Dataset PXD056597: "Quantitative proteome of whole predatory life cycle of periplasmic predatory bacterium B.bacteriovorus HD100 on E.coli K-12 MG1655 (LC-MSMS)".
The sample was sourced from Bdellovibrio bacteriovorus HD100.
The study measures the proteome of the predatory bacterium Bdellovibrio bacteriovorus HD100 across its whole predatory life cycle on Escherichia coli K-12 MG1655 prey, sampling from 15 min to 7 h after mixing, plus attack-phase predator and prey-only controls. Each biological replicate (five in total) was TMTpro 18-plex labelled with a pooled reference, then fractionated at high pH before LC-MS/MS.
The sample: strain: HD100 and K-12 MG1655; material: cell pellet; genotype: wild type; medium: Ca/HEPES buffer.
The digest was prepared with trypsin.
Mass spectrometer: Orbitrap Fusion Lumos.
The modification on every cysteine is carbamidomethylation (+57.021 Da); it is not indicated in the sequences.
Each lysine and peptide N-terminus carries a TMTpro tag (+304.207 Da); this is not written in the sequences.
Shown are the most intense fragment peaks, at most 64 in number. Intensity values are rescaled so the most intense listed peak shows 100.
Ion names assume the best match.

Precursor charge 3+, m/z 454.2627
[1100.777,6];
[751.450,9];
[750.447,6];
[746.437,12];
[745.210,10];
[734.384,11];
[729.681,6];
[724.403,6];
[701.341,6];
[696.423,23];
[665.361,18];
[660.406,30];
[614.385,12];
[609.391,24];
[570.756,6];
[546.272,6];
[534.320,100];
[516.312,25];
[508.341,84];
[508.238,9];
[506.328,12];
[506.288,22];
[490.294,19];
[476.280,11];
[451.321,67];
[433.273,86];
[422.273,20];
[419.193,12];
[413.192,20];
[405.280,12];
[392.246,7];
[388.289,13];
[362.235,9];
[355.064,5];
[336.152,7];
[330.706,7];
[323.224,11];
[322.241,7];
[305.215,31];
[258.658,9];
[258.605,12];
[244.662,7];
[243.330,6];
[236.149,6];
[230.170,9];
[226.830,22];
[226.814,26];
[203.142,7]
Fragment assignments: 451.321 (y1); 508.341 (y2); 609.391 (y3); 696.423 (y4); 433.273 (b1); 534.320 (b2); 665.361 (b3); 516.312 (b2-H2O); 734.384 (b4-H2O); 405.280 (a1); 506.328 (a2); 305.215 (intact tag)
Possible identities:
#1 QTMSTGK - 0.99
Modifications: only the fixed ones
Formula: C45[13C]14H103N11[15N]4O18S
Intensity explained: 55%
Bond coverage: 6 of 6
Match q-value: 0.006
Protein: Uncharacterized protein (Bd0401, Q6MQQ9)
Taxon: Bdellovibrio bacteriovorus
Observed mass: 1359.766 Da